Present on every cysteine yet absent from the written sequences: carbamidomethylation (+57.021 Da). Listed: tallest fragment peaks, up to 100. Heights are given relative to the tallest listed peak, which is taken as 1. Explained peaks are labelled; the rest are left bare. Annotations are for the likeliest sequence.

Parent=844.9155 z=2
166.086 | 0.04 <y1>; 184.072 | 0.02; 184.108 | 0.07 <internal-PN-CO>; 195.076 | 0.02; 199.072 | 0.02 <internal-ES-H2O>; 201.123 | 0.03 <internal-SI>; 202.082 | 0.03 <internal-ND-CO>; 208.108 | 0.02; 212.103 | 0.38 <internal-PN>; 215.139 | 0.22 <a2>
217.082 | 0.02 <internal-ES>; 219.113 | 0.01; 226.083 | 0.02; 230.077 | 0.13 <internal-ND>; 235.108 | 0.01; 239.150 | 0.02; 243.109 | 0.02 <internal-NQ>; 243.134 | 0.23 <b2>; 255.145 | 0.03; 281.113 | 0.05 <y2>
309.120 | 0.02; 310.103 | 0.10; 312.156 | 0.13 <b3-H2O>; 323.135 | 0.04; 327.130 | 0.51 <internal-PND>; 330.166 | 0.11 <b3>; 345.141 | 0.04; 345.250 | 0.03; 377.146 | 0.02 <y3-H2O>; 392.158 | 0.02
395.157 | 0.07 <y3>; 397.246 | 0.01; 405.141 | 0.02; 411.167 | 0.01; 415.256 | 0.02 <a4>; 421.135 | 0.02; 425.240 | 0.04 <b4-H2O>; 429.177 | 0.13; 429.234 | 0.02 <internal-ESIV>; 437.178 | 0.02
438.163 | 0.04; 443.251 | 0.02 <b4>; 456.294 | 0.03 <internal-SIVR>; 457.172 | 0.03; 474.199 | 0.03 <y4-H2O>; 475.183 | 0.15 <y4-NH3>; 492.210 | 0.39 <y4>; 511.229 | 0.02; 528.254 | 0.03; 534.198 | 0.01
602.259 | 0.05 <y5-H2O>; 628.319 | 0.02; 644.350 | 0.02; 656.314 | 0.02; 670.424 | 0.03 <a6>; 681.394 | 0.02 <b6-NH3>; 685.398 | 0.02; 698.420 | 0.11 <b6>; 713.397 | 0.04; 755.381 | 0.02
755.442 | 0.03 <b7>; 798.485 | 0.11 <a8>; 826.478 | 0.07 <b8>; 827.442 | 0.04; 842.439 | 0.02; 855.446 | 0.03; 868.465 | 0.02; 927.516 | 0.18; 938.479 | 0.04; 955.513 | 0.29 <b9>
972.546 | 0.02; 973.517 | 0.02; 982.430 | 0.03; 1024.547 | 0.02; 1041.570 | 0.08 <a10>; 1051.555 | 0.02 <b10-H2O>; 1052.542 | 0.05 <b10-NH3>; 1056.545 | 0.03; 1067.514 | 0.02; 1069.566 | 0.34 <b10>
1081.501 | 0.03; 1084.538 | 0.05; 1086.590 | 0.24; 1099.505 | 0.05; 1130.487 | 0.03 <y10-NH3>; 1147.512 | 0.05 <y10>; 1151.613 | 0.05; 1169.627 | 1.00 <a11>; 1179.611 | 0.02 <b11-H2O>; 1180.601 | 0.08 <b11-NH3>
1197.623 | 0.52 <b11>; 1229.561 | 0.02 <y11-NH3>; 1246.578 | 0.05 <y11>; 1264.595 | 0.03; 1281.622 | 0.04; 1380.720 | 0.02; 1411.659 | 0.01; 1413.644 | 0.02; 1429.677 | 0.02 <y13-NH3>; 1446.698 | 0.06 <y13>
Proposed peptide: IESIVRGAENQPNDF (confident)
PTMs: none; Chemical formula: C72H113N21O26; Calculated mass: 1687.8166 Da; Error: -0.1 ppm; Intensity explained: 75%; Bonds covered: 13 of 14; Protein match: Pre-rRNA-processing protein Ipi1 N-terminal domain-containing protein (CELE_Y48A6C.4, Q9XWK5); Order taken from the database: I1-E2

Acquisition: The biological source of the sample is Caenorhabditis elegans. Conditions of this sample: strain: syp-4::ha(ie29); gfp::cosa-1(meIs8); genotype: HA-tagged SYP-4, GFP-tagged COSA-1; material: meiotic nuclei from germline; time: young adult (48 hours after L1); medium: peptone-enriched nematode growth medium with E. coli OP50; treatment: bait: anti-HA antibody (SYP-4::HA); extract: anti-HA immunoprecipitation, in-gel digestion. Peptides were generated by digestion with chymotrypsin.